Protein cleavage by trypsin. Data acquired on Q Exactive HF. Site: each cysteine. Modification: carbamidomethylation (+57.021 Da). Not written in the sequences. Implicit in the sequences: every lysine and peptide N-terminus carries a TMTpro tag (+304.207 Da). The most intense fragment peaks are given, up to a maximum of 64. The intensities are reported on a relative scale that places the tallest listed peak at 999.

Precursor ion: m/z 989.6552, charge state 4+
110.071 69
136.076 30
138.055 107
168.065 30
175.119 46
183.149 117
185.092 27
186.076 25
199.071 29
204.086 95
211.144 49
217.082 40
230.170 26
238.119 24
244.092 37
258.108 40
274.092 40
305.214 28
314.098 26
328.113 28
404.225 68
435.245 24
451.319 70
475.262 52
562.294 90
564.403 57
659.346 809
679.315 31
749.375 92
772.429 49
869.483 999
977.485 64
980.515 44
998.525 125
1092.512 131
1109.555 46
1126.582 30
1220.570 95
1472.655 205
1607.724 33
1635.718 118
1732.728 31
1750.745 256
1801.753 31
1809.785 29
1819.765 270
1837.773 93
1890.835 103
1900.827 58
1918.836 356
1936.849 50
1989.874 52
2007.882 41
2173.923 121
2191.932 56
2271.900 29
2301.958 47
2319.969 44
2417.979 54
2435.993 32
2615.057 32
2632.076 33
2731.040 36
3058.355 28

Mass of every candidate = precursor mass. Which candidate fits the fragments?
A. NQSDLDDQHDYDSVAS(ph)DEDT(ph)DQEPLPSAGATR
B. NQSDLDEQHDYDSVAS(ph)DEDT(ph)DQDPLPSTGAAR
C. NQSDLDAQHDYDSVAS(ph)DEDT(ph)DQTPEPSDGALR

NQSDLDDQHDYDSVAS(ph)DEDT(ph)DQEPLPSAGATR, labeled A. A count of matched b and y ions gives 21 for A, 9 for B and 3 for C.

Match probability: 95%
Ions assigned: imm H = 110.071; imm Y = 136.076; y1 = 175.119; int(PL-CO) = 183.149; int(PS) = 185.092; int(PL) = 211.144; int(DQ) = 244.092; int(QE) = 258.108; cleaved tag = 305.214; y4 = 404.225; y9²⁺ = 435.245; y5 = 475.262; y6 = 562.294; y7 = 659.346; b9²⁺ = 679.315; b4 = 749.375; y8 = 772.429; y9 = 869.483; b6 = 977.485; y10-H2O = 980.515; y10 = 998.525; b7 = 1092.512; y11-NH3 = 1109.555; y11 = 1126.582; b8 = 1220.570; b10 = 1472.655; a11 = 1607.724; b11 = 1635.718; b12-H2O = 1732.728; b12 = 1750.745; a13 = 1809.785; b13-H2O = 1819.765; b13 = 1837.773; b14-H2O = 1918.836; b14 = 1936.849; b15-H2O = 1989.874; b15 = 2007.882; b17-H3PO4 = 2191.932; b17-H2O = 2271.900; b19-H3PO4 = 2435.993